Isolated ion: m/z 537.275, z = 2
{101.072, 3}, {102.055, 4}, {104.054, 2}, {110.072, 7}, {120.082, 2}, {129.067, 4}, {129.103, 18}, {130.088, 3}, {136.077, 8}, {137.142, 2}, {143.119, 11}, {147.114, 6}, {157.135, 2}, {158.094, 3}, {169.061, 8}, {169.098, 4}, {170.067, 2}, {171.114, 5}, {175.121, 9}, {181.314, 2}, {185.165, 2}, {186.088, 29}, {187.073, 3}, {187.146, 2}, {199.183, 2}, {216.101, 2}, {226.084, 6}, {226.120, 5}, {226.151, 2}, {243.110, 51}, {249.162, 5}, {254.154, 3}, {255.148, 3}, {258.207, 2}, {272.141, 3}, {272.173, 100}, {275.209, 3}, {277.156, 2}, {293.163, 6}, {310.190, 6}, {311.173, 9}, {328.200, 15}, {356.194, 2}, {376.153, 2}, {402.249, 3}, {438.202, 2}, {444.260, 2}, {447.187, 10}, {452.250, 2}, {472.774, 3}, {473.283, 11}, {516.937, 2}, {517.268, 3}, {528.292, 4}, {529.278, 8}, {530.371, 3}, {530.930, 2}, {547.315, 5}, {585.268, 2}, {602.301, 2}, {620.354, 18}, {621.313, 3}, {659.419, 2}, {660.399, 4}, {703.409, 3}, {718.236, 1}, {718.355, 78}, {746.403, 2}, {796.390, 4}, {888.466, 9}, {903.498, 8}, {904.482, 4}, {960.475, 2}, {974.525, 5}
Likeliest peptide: GQGIPAYDPR, 99%
Modifications: none; Theoretical neutral mass: 1072.5302 Da; Explained intensity: 62%; Bond coverage: 5 of 9; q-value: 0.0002; Species: Acididesulfobacillus acetoxydans; Neutral mass: 1072.535 Da; Stretches of unproven order: G1-Q2, P5-D8
Matched peaks:
m/z 101.072: immonium Q
m/z 136.077: immonium Y
m/z 143.119: int(GI-CO)
m/z 158.094: a2
m/z 169.061: b2-NH3
m/z 169.098: int(PA)
m/z 170.067: b2-NH3 isotope
m/z 171.114: int(GI)
m/z 175.121: y1
m/z 186.088: b2
m/z 226.084: b3-NH3
m/z 243.110: b3
m/z 255.148: y2-NH3
m/z 272.173: y2
m/z 328.200: a4
m/z 356.194: b4
m/z 376.153: int(YDP)
m/z 447.187: int(PAYD)
m/z 718.355: y6
m/z 888.466: y8

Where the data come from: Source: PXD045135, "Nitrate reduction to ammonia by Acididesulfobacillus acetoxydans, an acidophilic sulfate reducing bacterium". This sample is of Acididesulfobacillus acetoxydans origin. Digestion enzyme: trypsin. Spectra were acquired by HCD fragmentation; the instrument was Orbitrap Exploris 480.